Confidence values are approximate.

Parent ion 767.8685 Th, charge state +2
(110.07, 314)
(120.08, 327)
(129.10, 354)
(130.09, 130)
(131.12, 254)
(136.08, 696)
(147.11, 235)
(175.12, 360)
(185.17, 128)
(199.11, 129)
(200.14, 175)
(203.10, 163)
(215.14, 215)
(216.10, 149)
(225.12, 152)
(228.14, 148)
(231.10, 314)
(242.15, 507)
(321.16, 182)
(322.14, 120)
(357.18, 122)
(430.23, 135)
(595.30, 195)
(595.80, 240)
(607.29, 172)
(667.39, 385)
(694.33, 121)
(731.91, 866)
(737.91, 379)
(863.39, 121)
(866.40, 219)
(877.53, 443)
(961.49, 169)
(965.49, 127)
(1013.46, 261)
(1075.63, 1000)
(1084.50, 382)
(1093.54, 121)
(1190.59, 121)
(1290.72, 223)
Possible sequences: {"TEITEAAM(ox)ELGPEK": 0.90}
PTMs: oxidation on M8
Molecular formula: C64H107N15O26S
Mass error: -0.5 ppm
Intensity explained: 15%
Backbone bonds with an ion: 5 of 13
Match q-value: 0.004
Peak assignments:
(110.07, 314) [n/a]
(120.08, 327) [n/a]
(129.10, 354) [y1-H2O+]
(130.09, 130) [y1-NH3+]
(131.12, 254) [n/a]
(136.08, 696) [n/a]
(147.11, 235) [y1+]
(175.12, 360) [n/a]
(185.17, 128) [n/a]
(199.11, 129) [n/a]
(200.14, 175) [n/a]
(203.10, 163) [a2+]
(215.14, 215) [n/a]
(216.10, 149) [n/a]
(225.12, 152) [n/a]
(228.14, 148) [n/a]
(231.10, 314) [b2+]
(242.15, 507) [n/a]
(321.16, 182) [n/a]
(322.14, 120) [n/a]
(357.18, 122) [n/a]
(430.23, 135) [y4+]
(595.30, 195) [n/a]
(595.80, 240) [n/a]
(607.29, 172) [n/a]
(667.39, 385) [n/a]
(694.33, 121) [n/a]
(731.91, 866) [n/a]
(737.91, 379) [n/a]
(863.39, 121) [b8+]
(866.40, 219) [n/a]
(877.53, 443) [n/a]
(961.49, 169) [y9+]
(965.49, 127) [n/a]
(1013.46, 261) [n/a]
(1075.63, 1000) [n/a]
(1084.50, 382) [n/a]
(1093.54, 121) [n/a]
(1190.59, 121) [n/a]
(1290.72, 223) [n/a]
Probable second peptide in the scan: LQSQPTPLPGQLPR (2+), giving y1+ 175.12, b2+ 242.15, y6+ 667.39, y8+ 877.53, y10+ 1075.63, y12+ 1290.72

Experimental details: Protease: trypsin. The fragments were produced by HCD.